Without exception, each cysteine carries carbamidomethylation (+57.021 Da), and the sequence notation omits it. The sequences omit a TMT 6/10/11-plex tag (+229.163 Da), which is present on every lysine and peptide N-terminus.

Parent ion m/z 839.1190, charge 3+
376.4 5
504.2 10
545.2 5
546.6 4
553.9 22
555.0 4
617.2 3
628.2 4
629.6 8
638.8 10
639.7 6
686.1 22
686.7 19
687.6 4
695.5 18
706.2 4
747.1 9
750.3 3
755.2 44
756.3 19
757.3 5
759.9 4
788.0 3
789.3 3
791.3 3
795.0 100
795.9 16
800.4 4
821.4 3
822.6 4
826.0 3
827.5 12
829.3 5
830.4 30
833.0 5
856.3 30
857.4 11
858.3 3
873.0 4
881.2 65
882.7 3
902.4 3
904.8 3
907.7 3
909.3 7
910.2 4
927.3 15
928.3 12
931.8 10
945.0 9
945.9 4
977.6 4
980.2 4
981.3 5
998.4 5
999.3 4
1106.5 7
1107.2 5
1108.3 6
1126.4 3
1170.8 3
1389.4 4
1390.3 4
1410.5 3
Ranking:
1. GLTWLMEDTLQAATPLQIER (confidence 0.90)
Modified residues: only the fixed ones
Formula: C109[13C]4H184N27[15N]O34S
Calculated monoisotopic mass: 2514.3355 Da
Mass error: -0.1 ppm
Cleavages seen: 8 of 19
Protein: 1-phosphatidylinositol 4,5-bisphosphate phosphodiesterase gamma-1 (Plcg1, Q62077)
Protein positions: 136-155
Measured neutral mass: 2514.335 Da
Order not shown by the fragments: G1-L5, M6-T9, P15-L16, Q17-R20
Ion assignments: y4 = 545.2, y6 = 755.2, y7 = 856.3, y8 = 927.3, y9 = 998.4, y10 = 1126.4, b5 = 800.4, b9 2+ = 638.8, b10 = 1389.4, b10 2+ = 695.5, b12 2+ = 795.0, b13 2+ = 830.4, b14 2+ = 881.2, y8-H2O = 909.3, b10-H2O 2+ = 686.1, y6 isotope = 756.3, y7 isotope = 857.4, y8-H2O isotope = 910.2, y8 isotope = 928.3, y9 isotope = 999.3, b10 isotope = 1390.3

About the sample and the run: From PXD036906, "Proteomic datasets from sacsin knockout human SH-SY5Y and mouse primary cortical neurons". Taxon: Mus musculus. Lysates acetone precipitated, reduced, alkylated, trypsin digested, TMT labelled and mixed, high pH reversed-phase fractionated into 24 concatenated fractions; nanoLC C18 on Orbitrap Fusion Lumos in SPS-MS3 mode. The enzyme used for digestion was trypsin. The spectra were recorded with CID fragmentation. Expect fragment mass errors of up to 0.5 m/z.